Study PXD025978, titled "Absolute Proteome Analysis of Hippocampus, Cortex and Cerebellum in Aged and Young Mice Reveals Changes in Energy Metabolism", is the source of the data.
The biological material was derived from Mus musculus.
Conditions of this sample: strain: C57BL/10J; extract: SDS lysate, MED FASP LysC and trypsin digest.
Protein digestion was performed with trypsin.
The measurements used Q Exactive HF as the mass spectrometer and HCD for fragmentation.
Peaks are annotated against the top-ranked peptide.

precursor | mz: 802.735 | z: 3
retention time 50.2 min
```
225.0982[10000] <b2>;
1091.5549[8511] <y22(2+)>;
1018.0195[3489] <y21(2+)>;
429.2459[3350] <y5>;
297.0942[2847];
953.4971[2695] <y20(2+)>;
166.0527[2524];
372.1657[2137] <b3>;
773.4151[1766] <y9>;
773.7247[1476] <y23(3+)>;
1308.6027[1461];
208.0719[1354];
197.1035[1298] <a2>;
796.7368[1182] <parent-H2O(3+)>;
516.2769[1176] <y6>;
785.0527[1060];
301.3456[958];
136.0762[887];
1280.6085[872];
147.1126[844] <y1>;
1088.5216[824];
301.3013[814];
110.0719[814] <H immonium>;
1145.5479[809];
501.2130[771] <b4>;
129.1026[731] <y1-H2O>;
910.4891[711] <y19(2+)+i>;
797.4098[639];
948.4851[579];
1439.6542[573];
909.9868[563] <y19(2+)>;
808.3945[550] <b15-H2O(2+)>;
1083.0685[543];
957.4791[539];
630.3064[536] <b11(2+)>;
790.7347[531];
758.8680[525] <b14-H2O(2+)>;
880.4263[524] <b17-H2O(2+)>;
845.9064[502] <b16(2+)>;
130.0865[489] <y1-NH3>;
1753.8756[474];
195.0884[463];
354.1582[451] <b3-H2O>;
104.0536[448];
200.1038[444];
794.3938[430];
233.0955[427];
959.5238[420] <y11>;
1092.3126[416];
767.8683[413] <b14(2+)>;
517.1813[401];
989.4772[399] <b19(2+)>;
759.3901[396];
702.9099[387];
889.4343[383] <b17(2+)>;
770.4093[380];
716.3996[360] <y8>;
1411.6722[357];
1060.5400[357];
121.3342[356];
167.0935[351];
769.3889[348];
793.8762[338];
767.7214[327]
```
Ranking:
#1 SHFESSTVRVESTSVGSISPGGAK	0.99
Cleavages seen: 14 of 23
Source protein: Band 4.1-like protein 3 (Epb41l3, Q9WV92)
Species: Mus musculus
Measured neutral mass: 2405.183 Da
Order not shown by the fragments: S6-E11, S12-T13, P20-A23